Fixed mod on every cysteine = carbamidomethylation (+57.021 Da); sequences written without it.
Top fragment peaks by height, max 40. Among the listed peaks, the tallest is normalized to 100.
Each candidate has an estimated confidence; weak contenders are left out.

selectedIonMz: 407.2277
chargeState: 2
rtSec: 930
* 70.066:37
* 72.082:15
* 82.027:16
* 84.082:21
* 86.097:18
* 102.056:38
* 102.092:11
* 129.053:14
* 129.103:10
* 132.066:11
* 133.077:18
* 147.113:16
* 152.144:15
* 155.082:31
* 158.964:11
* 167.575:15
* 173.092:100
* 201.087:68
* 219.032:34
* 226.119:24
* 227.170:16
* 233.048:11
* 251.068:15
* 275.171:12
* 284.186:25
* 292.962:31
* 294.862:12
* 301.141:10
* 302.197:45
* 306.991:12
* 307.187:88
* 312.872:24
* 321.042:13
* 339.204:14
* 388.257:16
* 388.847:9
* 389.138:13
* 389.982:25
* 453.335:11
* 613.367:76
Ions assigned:
173.092 a2
307.187 y5 2+
613.367 y5
201.087 b2
102.056 immonium E
70.066 immonium P
226.119 internal PQ
84.082 immonium K-NH3
86.097 immonium L/I
147.113 y1
388.257 y3
339.204 internal PQL
275.171 y2
129.103 y1-H2O
Match: AEPQLQK [fairly confident, 90%]
Molecular formula: C35H60N10O12
Calculated monoisotopic mass: 812.4392 Da
Bonds covered: 4 of 6
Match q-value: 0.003
From protein: Beta-hexosaminidase subunit beta (Hexb, P20060)
Protein positions: 99-105
Neutral mass: 812.441 Da

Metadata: Sample: Mus musculus. Sample details: material: cerebrospinal fluid; extract: ENRICH-iST bead enrichment. Proteolytic enzyme: trypsin. Instrument for these spectra: Q Exactive.